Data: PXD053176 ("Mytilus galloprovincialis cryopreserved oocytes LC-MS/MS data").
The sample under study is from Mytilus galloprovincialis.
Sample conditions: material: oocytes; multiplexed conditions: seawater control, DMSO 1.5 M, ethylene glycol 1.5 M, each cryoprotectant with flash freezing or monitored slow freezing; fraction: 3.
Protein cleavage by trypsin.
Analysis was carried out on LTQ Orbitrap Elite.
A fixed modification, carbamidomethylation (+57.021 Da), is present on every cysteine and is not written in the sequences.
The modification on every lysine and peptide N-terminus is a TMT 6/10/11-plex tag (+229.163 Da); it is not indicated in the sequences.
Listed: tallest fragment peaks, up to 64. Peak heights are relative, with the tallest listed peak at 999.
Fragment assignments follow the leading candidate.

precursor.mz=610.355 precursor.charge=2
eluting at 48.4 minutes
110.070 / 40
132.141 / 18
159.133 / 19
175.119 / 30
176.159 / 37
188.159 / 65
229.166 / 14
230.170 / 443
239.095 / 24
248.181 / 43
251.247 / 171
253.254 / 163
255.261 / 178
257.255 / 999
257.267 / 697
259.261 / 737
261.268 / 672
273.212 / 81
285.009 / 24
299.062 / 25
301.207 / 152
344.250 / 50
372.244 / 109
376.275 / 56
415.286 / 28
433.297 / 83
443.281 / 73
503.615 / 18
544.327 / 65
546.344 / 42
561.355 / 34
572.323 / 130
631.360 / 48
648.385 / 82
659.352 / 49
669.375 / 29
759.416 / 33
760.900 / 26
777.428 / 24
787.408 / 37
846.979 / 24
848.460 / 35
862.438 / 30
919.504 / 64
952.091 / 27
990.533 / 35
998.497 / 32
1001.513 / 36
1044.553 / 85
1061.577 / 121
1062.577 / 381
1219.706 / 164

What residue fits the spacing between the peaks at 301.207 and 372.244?
Here the gap is 71.037, a match for alanine (A) with its residue mass of 71.037.

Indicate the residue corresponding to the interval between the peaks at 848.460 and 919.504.
The separation is 71.044, consistent with alanine (A) at residue mass 71.037.

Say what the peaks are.
- 376.275: y1
- 433.297: y2
- 561.355: y3
- 648.385: y4
- 777.428: y5
- 848.460: y6
- 919.504: y7
- 301.207: b1
- 372.244: b2
- 443.281: b3
- 572.323: b4
- 659.352: b5
- 787.408: b6
- 544.327: y3-NH3
- 631.360: y4-NH3
- 759.416: y5-H2O
- 273.212: a1
- 344.250: a2
- 415.286: a3
- 1219.706: p
- 230.170: intact tag

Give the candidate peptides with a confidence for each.
AAAESQGK (prob. 99%)